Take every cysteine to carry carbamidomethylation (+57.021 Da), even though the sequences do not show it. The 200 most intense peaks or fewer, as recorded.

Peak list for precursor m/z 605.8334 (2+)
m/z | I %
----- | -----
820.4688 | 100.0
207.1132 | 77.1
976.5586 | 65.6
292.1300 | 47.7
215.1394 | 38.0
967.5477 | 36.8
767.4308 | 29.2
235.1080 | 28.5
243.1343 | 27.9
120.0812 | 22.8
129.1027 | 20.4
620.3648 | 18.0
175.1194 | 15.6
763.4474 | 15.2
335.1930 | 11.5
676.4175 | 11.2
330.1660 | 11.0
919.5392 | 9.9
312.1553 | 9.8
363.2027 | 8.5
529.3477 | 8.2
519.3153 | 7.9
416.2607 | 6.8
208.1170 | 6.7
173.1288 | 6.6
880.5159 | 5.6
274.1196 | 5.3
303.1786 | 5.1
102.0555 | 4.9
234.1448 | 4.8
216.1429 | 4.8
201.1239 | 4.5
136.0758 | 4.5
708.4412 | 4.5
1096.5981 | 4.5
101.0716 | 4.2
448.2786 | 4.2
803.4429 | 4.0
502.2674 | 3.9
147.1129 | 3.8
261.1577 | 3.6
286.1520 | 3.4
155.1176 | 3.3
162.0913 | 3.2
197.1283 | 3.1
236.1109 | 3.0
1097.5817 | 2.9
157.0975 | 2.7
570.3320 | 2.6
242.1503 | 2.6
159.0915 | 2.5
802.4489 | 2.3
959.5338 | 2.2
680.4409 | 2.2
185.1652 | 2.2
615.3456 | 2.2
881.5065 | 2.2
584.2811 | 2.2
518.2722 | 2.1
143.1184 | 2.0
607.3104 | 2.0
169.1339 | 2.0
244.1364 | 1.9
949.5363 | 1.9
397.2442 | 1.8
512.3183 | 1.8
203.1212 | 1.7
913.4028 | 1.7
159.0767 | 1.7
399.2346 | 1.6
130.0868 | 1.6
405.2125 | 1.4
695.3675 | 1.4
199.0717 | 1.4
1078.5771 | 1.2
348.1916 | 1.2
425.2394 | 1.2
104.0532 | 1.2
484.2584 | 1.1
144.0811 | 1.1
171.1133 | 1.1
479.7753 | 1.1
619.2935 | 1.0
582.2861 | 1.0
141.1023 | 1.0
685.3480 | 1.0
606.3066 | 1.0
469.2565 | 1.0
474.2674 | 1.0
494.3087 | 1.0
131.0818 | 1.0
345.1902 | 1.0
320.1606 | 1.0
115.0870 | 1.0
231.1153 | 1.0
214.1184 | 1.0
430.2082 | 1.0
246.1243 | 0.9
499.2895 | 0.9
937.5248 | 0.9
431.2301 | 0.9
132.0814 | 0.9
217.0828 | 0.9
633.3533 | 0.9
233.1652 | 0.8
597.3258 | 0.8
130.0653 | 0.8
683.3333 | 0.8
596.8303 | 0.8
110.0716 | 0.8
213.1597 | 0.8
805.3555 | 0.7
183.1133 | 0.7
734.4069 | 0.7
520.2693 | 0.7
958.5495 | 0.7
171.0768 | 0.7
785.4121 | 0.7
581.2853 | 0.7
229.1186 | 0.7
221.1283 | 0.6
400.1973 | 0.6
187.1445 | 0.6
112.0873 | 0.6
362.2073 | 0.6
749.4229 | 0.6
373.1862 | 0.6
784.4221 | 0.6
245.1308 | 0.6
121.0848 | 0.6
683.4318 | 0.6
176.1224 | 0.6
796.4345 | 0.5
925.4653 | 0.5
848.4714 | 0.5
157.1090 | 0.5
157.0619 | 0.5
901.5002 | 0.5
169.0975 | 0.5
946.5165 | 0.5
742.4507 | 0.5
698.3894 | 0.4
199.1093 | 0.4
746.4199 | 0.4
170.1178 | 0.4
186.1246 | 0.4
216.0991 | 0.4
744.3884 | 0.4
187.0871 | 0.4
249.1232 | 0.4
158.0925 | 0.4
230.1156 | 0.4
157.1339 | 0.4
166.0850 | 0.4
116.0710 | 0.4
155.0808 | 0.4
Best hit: SFGVGSFLLQR [0.99]
Chemical formula: C56H87N15O15
Precursor error: +1.4 ppm
Matched intensity: 57%
Cleavages seen: 9 of 10
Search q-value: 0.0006
Neutral mass: 1209.652 Da
Peaks accounted for: [(175.1194, "y1"), (303.1786, "y2"), (416.2607, "y3"), (529.3477, "y4"), (676.4175, "y5"), (763.4474, "y6"), (820.4688, "y7"), (919.5392, "y8"), (976.5586, "y9"), (235.1080, "b2"), (292.1300, "b3"), (157.1090, "y1-H2O"), (158.0925, "y1-NH3"), (286.1520, "y2-NH3"), (399.2346, "y3-NH3"), (512.3183, "y4-NH3"), (746.4199, "y6-NH3"), (803.4429, "y7-NH3"), (958.5495, "y9-H2O"), (959.5338, "y9-NH3"), (479.7753, "y9-H2O^2"), (274.1196, "b3-H2O"), (373.1862, "b4-H2O"), (430.2082, "b5-H2O"), (207.1132, "a2"), (596.8303, "precursor-H2O^2"), (597.3258, "precursor-NH3^2"), (129.1027, "int. GV-CO"), (157.0975, "int. GV"), (214.1184, "int. GVG"), (242.1503, "int. LQ"), (348.1916, "int. SFL"), (405.2125, "int. GSFL"), (101.0716, "imm Q"), (112.0873, "imm R-NH3"), (120.0812, "imm F"), (121.0848, "imm F+i"), (176.1224, "y1+i"), (208.1170, "a2+i"), (236.1109, "b2+i")]

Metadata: The sample was obtained from Trypanosoma brucei. Sample details: material: cells; time: bloodstream form. Peptides were produced with trypsin as the protease. Data were collected on Q Exactive. Fragment m/z values are singly charged equivalents where a charge could be assigned, and as recorded otherwise.